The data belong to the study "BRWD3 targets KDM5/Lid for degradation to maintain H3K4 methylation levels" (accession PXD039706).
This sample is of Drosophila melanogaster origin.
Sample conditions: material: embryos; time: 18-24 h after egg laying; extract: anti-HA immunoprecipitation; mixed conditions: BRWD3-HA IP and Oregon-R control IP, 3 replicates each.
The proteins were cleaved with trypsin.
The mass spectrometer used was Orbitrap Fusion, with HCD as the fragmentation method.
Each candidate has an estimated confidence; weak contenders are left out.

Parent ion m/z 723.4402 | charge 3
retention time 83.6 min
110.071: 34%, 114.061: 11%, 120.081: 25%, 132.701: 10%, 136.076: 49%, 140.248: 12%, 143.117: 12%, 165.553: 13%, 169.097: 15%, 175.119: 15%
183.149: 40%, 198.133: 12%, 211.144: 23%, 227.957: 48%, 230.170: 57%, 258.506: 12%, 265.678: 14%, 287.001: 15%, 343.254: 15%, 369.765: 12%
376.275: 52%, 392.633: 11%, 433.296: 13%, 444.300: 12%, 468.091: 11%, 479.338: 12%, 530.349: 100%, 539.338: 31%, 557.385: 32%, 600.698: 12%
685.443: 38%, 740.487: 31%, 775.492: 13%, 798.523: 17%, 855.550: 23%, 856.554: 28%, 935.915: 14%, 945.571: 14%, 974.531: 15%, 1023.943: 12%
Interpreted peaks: y1 +K[TMT6plex] = 376.275, y2 +G = 433.296, y3 +P = 530.349, y3(2+) = 265.678, y5 +PL = 740.487, b2 +[TMT6plex]-TL = 444.300, b3 +I = 557.385, b4 +Q = 685.443, b5 +L = 798.523, b6 +G = 855.550, internal-AP = 169.097, internal-PI-CO = 183.149, internal-PI = 211.144, Y immonium = 136.076, intact tag = 230.170
Leading candidate: [TMT6plex]-TLIQLGYEPIAPLPGK[TMT6plex] (prob. 98%)
PTMs: a TMT 6/10/11-plex tag on the N-terminus and a TMT 6/10/11-plex tag on K16; Monoisotopic mass: 2167.3022 Da; Bond coverage: 9 of 15; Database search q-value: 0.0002; Residues the ladder does not order: T1-L2, Y7-A11, P12-L13